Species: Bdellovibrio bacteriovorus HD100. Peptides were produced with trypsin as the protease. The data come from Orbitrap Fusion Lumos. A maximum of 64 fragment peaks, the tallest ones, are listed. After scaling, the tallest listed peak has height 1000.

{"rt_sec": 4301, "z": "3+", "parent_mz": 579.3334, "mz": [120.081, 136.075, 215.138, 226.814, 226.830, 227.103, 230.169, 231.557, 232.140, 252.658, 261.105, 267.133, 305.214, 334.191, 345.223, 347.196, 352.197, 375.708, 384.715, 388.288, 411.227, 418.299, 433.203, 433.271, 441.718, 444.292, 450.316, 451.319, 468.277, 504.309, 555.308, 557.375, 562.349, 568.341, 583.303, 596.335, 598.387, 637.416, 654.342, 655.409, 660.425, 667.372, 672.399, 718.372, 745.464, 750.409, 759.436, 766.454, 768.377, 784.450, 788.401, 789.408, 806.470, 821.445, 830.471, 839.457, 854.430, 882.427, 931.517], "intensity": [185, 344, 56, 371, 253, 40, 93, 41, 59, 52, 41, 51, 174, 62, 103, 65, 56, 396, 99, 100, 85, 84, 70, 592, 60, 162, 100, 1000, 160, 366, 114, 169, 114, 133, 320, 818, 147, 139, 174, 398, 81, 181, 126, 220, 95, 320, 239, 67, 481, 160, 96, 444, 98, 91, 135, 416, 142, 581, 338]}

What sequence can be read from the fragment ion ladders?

The neutral mass calculated from the precursor m/z 579.3334 and charge 3+ is 1734.978 Da.

For the y series, read from the C-terminus and start from water plus a proton (19.018):
y1 451.319: +432.301 = K(+304.21)
y2 598.387: +147.068 = F
y3 655.409: +57.022 = G
y4 784.450: +129.041 = E
Last y -> MH+ (whole peptide): 951.54 = residues not identified by this step

With a proton (1.007) as the starting point, the b ladder from the N-terminus reads:
b1 433.271: +432.264 = Q with the terminal +304.21
b2 504.309: +71.038 = A
b3 667.372: +163.063 = Y
b5 839.457: +172.085 = a gap that could be A + T

Given the precursor mass, the b ion at 839.457 and the y ion at 784.450 break bonds that are 113.09 apart: L/I

So far the sequence reads (+304.21)-QAY[172.085 Da]LEGFK(+304.21), with masses in place of the unread parts. L is written for L/I.

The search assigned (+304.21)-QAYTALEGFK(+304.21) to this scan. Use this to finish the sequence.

TA weighs 172.085, for the gap of 172.085.
Whole peptide: calculated 1734.980 Da, measured 1734.978.

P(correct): 99%
What each peak is: 451.319 = y1; 433.271 = b1; 839.457 = b5; 655.409 = y3; 504.309 = b2; 136.075 = immonium Y; 750.409 = b4-H2O; 120.081 = immonium F; 667.372 = b3; 305.214 = tag ion; 784.450 = y4; 598.387 = y2; 821.445 = b5-H2O